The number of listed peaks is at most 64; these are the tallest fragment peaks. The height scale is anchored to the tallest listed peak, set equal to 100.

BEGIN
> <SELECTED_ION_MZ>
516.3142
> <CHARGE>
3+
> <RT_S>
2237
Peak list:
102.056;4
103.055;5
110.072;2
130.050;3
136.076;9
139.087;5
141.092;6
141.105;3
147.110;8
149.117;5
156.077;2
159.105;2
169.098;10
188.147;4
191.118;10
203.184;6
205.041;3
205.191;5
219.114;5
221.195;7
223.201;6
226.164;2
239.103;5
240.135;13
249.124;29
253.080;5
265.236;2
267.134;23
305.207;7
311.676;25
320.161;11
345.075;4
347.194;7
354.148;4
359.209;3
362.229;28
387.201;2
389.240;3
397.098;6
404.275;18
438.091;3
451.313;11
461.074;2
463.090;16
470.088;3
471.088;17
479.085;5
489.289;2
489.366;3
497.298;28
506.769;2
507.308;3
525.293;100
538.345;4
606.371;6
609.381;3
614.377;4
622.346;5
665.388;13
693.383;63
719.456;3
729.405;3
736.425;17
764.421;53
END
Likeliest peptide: [iTRAQ8plex]-TTVLVDYK[iTRAQ8plex], probability 0.65
Measured neutral mass: 1545.921 Da
Labelled peaks: 451.313: y1 +K[iTRAQ8plex]; 226.164: y1++; 614.377: y2 +Y; 729.405: y3 +D; 507.308: b2 +[iTRAQ8plex]-TT; 606.371: b3 +V; 719.456: b4 +L; 489.289: b2-H2O; 136.076: immonium Y

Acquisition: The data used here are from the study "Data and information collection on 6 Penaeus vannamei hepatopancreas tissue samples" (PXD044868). The analysed material came from Penaeus vannamei. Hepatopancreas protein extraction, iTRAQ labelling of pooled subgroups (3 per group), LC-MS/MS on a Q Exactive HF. Sample details: material: hepatopancreas; treatment: white spot syndrome virus infection; time: 12 h post infection. For digestion, trypsin was used. Data were collected on Q Exactive HF.